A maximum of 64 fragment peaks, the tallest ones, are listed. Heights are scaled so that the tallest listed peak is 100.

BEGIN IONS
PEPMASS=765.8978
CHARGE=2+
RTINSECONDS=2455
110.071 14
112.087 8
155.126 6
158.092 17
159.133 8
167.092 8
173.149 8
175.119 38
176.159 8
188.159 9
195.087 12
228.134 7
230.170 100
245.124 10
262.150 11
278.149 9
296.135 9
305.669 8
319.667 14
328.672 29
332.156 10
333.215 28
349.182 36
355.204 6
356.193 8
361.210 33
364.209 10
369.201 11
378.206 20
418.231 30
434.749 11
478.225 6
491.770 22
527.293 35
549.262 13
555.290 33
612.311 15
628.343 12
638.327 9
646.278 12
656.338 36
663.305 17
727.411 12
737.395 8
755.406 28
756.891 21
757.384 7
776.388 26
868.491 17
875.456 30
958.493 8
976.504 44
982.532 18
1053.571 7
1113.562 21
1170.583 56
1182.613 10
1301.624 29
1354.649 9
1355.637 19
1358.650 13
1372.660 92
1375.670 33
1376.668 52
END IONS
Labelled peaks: 110.071 = Imm-H; 112.087 = Imm-R-NH3; 158.092 = y1-NH3; 167.092 = int. GH-CO; 175.119 = y1; 195.087 = int. GH; 228.134 = int. LN; 230.170 = cleaved tag; 245.124 = y2-NH3; 262.150 = y2; 296.135 = int. GHT; 332.156 = y6²⁺; 333.215 = a1; 349.182 = y3; 361.210 = b1; 418.231 = b2; 434.749 = b6²⁺; 478.225 = y4; 491.770 = b7²⁺; 527.293 = b8²⁺; 549.262 = y5; 555.290 = b3; 628.343 = a4; 638.327 = b4-H2O; 646.278 = y6-NH3; 656.338 = b4; 663.305 = y6; 727.411 = a5; 737.395 = b5-H2O; 755.406 = b5; 756.891 = parent-H2O²⁺; 757.384 = parent-NH3²⁺; 776.388 = y7; 868.491 = b6; 875.456 = y8; 958.493 = y9-H2O; 976.504 = y9; 982.532 = b7; 1053.571 = b8; 1113.562 = y10; 1170.583 = y11; 1182.613 = b9
Proposed peptides:
- (tmt)-MGHTVLNAESSR, 0.99
Calculated monoisotopic mass: 1529.7823 Da
Precursor mass error: -0.8 ppm
Bond coverage: 11 of 11
Organism: Drosophila melanogaster

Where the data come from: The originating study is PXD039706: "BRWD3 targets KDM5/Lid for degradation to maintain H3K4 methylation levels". The analysed material came from Drosophila melanogaster. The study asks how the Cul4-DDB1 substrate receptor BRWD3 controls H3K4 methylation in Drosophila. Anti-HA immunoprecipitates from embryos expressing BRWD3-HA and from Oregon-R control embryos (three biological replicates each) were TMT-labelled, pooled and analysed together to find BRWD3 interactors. Sample conditions: material: embryos; time: 18-24 h after egg laying; extract: anti-HA immunoprecipitation; mixed conditions: BRWD3-HA IP and Oregon-R control IP, 3 replicates each. enzyme=trypsin. Peptides were fragmented with HCD and the spectra were recorded on Orbitrap Fusion.